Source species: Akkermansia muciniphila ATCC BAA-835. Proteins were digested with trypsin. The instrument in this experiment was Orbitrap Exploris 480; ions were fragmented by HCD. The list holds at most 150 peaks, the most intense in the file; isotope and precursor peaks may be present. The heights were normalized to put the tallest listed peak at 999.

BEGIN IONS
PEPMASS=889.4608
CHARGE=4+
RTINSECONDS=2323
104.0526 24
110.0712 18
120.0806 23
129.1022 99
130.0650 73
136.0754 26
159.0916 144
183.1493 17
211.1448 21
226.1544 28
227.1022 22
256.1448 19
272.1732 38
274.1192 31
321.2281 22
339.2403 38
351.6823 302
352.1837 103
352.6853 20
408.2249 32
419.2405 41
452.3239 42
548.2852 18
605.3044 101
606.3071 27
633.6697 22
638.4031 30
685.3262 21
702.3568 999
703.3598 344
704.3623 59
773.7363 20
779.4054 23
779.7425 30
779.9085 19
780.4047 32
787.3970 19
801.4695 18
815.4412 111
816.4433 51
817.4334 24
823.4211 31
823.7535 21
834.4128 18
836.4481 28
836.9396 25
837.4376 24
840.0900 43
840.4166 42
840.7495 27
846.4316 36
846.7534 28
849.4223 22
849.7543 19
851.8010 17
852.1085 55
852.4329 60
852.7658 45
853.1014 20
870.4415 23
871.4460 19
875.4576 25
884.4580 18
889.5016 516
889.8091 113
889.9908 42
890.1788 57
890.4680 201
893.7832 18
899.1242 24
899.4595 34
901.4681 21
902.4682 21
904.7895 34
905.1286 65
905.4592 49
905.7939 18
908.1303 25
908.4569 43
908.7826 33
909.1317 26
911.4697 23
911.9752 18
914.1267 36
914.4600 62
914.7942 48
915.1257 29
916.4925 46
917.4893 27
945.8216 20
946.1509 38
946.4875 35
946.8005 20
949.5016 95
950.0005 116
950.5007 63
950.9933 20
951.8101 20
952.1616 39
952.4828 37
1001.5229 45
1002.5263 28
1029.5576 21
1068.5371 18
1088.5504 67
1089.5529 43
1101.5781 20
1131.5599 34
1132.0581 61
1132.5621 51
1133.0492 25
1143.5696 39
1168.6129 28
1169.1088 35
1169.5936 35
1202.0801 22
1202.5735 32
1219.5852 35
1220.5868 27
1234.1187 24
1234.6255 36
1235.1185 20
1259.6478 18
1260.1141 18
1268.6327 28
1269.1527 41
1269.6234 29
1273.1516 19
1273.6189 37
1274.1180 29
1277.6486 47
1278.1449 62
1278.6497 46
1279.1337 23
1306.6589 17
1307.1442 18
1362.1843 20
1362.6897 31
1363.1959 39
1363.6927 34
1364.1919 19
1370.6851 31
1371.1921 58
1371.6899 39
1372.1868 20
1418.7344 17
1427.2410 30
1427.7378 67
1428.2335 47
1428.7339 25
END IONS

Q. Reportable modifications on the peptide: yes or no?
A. No.

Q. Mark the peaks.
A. Imm-M = 104.0526 | Imm-H = 110.0712 | Imm-F = 120.0806 | Imm-Y = 136.0754 | Imm-W = 159.0916 | int(PI-CO) = 183.1493 | int(PI) = 211.1448 | b2 = 226.1544 | y2 = 272.1732 | int(SW) = 274.1192 | b3-H2O = 321.2281 | b3 = 339.2403 | y6^2+ = 351.6823 | y6^2+ iso1 = 352.1837 | y6^2+ iso2 = 352.6853 | y7^2+ = 408.2249 | y3 = 419.2405 | b4 = 452.3239 | y4 = 548.2852 | y5 = 605.3044 | y5 iso1 = 606.3071 | b5 = 638.4031 | y6-NH3 = 685.3262 | y6 = 702.3568 | y6 iso1 = 703.3598 | y6 iso2 = 704.3623 | b19^3+ = 779.4054 | b19^3+ iso1 = 779.7425 | b6 = 801.4695 | y7 = 815.4412 | y7 iso1 = 816.4433 | b13-NH3^2+ = 834.4128 | b21^3+ = 852.1085 | b14-H2O^2+ = 902.4682 | b14^2+ = 911.4697 | b14^2+ iso1 = 911.9752 | b22^3+ = 914.1267 | b22^3+ iso1 = 914.4600 | b22^3+ iso2 = 914.7942 | b22^3+ iso3 = 915.1257 | b7 = 916.4925 | b7 iso1 = 917.4893 | b23^3+ = 951.8101 | y8 = 1001.5229 | y8 iso1 = 1002.5263 | b17^2+ = 1068.5371 | y9 = 1088.5504 | y9 iso1 = 1089.5529 | b19^2+ = 1168.6129 | b19^2+ iso1 = 1169.1088 | y10 = 1219.5852 | y10 iso1 = 1220.5868 | b20^2+ = 1234.1187 | b20^2+ iso1 = 1234.6255 | b20^2+ iso2 = 1235.1185 | b21-H2O^2+ = 1268.6327 | b21-NH3^2+ = 1269.1527 | b21^2+ = 1277.6486 | b21^2+ iso1 = 1278.1449 | b21^2+ iso2 = 1278.6497 | b22-NH3^2+ = 1362.1843 | b22-NH3^2+ iso1 = 1362.6897 | b22-NH3^2+ iso2 = 1363.1959 | b22-NH3^2+ iso3 = 1363.6927 | b22^2+ = 1370.6851 | b22^2+ iso1 = 1371.1921 | b22^2+ iso2 = 1371.6899 | b22^2+ iso3 = 1372.1868 | b23-NH3^2+ = 1418.7344 | b23^2+ = 1427.2410 | b23^2+ iso1 = 1427.7378 | b23^2+ iso2 = 1428.2335 | b23^2+ iso3 = 1428.7339

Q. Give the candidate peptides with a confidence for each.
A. KPILWYDINKSYYHKGETVMSWLPGEFPR, 90%